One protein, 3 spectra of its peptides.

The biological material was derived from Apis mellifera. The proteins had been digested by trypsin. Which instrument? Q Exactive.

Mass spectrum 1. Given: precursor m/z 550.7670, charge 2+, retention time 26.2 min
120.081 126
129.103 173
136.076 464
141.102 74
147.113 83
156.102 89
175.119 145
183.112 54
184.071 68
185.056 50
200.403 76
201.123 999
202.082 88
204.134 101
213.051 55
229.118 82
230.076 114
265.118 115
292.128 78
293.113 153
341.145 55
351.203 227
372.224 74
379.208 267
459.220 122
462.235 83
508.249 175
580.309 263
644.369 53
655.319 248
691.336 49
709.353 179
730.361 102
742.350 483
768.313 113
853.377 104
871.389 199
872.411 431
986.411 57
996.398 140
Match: DIYETQFGK
Reliability: very strong, 99%
Alternative assignments: none found
Assigned peaks: 147.113 is y1, 204.134 is y2, 351.203 is y3, 580.309 is y5, 709.353 is y6, 872.411 is y7, 229.118 is b2, 129.103 is y1-18, 462.235 is y4-17, 691.336 is y6-18, 201.123 is a2, 265.118 is internal YE-28, 293.113 is internal YE, 120.081 is immonium F, 136.076 is immonium Y
Likely also present: NDESFEGFR/2 at m/z 550.74, with 175.119 is y1, 230.076 is b2, 379.208 is y3, 508.249 is y4, 655.319 is y5, 742.350 is y6, 871.389 is y7

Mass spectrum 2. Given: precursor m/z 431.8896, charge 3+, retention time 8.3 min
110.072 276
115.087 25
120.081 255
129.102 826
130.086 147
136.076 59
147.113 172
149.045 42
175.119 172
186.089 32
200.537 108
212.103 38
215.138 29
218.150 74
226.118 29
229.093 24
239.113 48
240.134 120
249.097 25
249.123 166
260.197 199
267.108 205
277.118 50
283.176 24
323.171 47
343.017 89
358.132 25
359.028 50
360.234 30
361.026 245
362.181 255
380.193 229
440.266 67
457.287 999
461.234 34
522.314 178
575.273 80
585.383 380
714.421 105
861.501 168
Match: HEIPNKNNEAK
Reliability: very strong, 99%
Alternative assignments: none found
Assigned peaks: 147.113 is y1, 218.150 is y2, 461.234 is y4, 575.273 is y5, 267.108 is b2, 380.193 is b3, 129.102 is y1-18, 130.086 is y1-17, 249.097 is b2-18, 362.181 is b3-18, 239.113 is a2, 110.072 is immonium H

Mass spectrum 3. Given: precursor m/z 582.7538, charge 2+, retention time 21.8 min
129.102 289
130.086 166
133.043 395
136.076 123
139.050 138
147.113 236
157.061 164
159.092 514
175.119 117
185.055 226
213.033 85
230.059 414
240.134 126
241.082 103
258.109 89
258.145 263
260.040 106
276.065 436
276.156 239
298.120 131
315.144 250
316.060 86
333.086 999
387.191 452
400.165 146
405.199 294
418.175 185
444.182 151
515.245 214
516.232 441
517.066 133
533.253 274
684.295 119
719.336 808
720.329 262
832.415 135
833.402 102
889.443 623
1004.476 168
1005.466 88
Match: C(+57.02)DGLWQEEK
Reliability: very strong, 99%
Alternative assignments: none found
Assigned peaks: 147.113 is y1, 276.156 is y2, 405.199 is y3, 533.253 is y4, 719.336 is y5, 832.415 is y6, 889.443 is y7, 1004.476 is y8, 276.065 is b2, 333.086 is b3, 129.102 is y1-18, 130.086 is y1-17, 258.145 is y2-18, 387.191 is y3-18, 515.245 is y4-18, 516.232 is y4-17, 133.043 is a1, 258.109 is internal QE, 315.144 is internal WQ, 159.092 is immonium W

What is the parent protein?
Adipocyte plasma membrane-associated protein (LOC552536, A0A7M7GAJ0).

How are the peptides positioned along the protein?
CDGLWQEEK (102-110), HEIPNKNNEAK (549-559), DIYETQFGK (569-577).

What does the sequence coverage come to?
Sequence coverage is 5% (29 of 590 residues).